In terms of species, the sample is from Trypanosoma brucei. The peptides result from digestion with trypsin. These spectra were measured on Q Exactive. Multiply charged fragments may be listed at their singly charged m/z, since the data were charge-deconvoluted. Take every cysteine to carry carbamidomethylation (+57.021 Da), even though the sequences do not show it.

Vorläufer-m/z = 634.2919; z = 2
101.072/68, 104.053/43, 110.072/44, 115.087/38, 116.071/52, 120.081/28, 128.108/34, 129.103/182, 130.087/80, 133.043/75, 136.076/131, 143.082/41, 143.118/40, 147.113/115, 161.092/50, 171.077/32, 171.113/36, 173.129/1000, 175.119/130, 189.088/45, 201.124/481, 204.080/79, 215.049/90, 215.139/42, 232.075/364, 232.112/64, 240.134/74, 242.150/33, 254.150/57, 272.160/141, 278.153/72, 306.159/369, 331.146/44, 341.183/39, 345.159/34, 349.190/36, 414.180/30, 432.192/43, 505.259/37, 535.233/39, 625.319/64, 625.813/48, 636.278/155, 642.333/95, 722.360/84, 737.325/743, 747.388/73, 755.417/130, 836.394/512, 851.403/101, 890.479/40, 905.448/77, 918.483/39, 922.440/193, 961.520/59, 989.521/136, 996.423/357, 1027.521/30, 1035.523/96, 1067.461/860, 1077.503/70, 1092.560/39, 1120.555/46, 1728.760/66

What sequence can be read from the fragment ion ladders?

Precursor m/z 634.2919, charge 2+, neutral mass 1266.569 Da.

y ladder as read from the C-terminus, with water plus a proton (19.018) as the base:
y1 175.119: +156.101 = R
y2 306.159: +131.040 = M
y4 535.233: +229.074 = a gap, perhaps D + N
y5 636.278: +101.045 = T
y6 737.325: +101.047 = T
y7 836.394: +99.069 = V
y8 996.423: +160.029 = C(+57.02)
y9 1067.461: +71.038 = A
Step from the final y ion to the whole peptide (MH+): 200.12 = a gap, perhaps L/I + S, or T + V

Reading from the N-terminal end, the b series starts at a proton (1.007):
b2 201.124: +200.117 = a gap, perhaps L/I + S, or T + V
b3 272.160: +71.036 = A
b4 432.192: +160.032 = C(+57.02)

Sequence with mass gaps: [200.117 Da]ACVTT[229.074 Da]MR.

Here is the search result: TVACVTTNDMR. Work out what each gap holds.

200.117: TV, 200.116 by calculation
229.074: ND, 229.070 by calculation
Peptide mass: 1266.570 Da (calculated).

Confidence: 99%
Annotation: 104.053 = immonium M, 133.043 = immonium C(cam), 143.118 = VA-CO internal, 171.113 = VA internal, 173.129 = a2, 175.119 = y1, 201.124 = b2, 204.080 = AC-CO internal, 232.075 = AC internal, 254.150 = b3-H2O, 272.160 = b3, 306.159 = y2, 331.146 = VAC internal, 414.180 = b4-H2O, 432.192 = b4, 535.233 = y4, 636.278 = y5, 737.325 = y6, 836.394 = y7, 996.423 = y8, 1067.461 = y9